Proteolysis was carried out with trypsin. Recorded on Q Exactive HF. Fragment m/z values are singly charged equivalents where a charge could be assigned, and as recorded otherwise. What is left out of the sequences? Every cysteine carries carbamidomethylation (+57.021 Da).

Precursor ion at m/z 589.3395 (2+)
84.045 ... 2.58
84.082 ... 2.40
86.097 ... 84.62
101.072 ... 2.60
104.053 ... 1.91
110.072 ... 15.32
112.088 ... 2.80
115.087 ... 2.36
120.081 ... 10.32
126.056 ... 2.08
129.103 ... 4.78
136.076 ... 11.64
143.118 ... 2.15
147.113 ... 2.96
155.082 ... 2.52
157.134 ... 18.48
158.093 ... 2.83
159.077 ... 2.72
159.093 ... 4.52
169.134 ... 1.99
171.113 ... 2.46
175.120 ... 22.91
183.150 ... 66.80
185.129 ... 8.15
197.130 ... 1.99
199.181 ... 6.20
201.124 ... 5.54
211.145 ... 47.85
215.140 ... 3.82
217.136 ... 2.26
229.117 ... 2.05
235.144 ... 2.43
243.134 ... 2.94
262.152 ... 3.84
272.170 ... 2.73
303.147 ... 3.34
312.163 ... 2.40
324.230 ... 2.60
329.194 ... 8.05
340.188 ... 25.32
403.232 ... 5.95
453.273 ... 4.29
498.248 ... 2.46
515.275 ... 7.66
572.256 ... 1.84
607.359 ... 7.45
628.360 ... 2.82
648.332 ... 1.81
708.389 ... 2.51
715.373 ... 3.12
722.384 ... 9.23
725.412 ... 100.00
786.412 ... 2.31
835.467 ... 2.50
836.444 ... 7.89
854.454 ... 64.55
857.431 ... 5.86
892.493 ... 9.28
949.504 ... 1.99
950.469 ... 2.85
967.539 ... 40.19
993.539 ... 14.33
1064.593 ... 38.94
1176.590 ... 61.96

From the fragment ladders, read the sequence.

Since the precursor at m/z 589.3395 has charge 2+, its neutral mass is 1176.664 Da.

y ions read from the C-terminal end; the starting point is water plus a proton (19.018):
y1 175.120: +156.102 = R
y2 272.170: +97.050 = P
y3 329.194: +57.024 = G
y4 515.275: +186.081 = W
y5 628.360: +113.085 = L/I
y6 725.412: +97.052 = P
y7 854.454: +129.042 = E
y8 967.539: +113.085 = L/I
y9 1064.593: +97.054 = P
Remaining mass between the last y ion and MH+: 113.08 = L/I

From the N-terminus, the b series, with one proton (1.007) as its origin:
b2 211.145: +210.138 = perhaps L/I + P (order unknown)
b3 324.230: +113.085 = L/I
b4 453.273: +129.043 = E

Assigned peptide IPIEPLWGPR, theoretical mass 1176.666 Da. The masses do not tell L from I, so that choice is not read from the ladders.

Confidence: 99%
Peak labels: y6 = 725.412; immonium L/I = 86.097; a2 = 183.150; y7 = 854.454; b2 = 211.145; y8 = 967.539; y9 = 1064.593; PIE internal = 340.188; y1 = 175.120; y3 = 329.194; y7-H2O = 836.444; y4 = 515.275; immonium W = 159.093; b4 = 453.273; IE-CO internal = 215.140; IE internal = 243.134; y1-NH3 = 158.093; y5 = 628.360; immonium R-NH3 = 112.088; y2 = 272.170; b3 = 324.230; immonium E-H2O = 84.045; GP internal = 155.082; y6-NH3 = 708.389; y4-NH3 = 498.248